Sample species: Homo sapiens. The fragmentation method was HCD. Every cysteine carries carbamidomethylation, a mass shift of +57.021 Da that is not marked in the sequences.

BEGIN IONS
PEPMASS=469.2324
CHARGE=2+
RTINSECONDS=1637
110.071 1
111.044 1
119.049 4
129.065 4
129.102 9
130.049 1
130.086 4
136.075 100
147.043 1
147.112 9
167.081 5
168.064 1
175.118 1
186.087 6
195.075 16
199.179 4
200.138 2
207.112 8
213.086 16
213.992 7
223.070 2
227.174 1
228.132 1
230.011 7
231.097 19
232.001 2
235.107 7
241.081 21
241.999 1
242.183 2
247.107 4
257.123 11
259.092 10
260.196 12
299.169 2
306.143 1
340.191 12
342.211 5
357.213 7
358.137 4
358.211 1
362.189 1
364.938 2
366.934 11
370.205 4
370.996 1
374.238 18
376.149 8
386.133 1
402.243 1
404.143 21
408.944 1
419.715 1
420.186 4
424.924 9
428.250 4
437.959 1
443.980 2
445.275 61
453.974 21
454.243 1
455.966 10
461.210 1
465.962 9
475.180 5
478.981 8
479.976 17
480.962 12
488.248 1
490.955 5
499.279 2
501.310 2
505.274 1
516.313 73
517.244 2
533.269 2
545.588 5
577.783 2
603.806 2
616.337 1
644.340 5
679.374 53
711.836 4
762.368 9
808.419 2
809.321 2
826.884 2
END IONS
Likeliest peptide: EEYAANLK (0.99)
Modifications: none
Elemental formula: C41H64N10O15
Calculated monoisotopic mass: 936.4553 Da
Mass error: -5.3 ppm
Protein: Isoamyl acetate-hydrolyzing esterase 1 homolog (IAH1, Q2TAA2)
Protein positions: 105-112
Assignments:
- y1-H2O, 129.102
- y1-NH3, 130.086
- imm(Y), 136.075
- y1, 147.112
- int. AN, 186.087
- int. NL-CO, 200.138
- int. YA-CO, 207.112
- int. NL, 228.132
- a2, 231.097
- int. YA, 235.107
- b2-H2O, 241.081
- y2-H2O, 242.183
- int. AAN, 257.123
- b2, 259.092
- y2, 260.196
- int. ANL, 299.169
- int. YAA, 306.143
- y6++, 340.191
- y3-NH3, 357.213
- int. AANL, 370.205
- y3, 374.238
- b3-H2O, 404.143
- int. YAAN, 420.186
- y4-NH3, 428.250
- y4, 445.275
- b4-H2O, 475.180
- y5, 516.313
- y6, 679.374
- y7, 808.419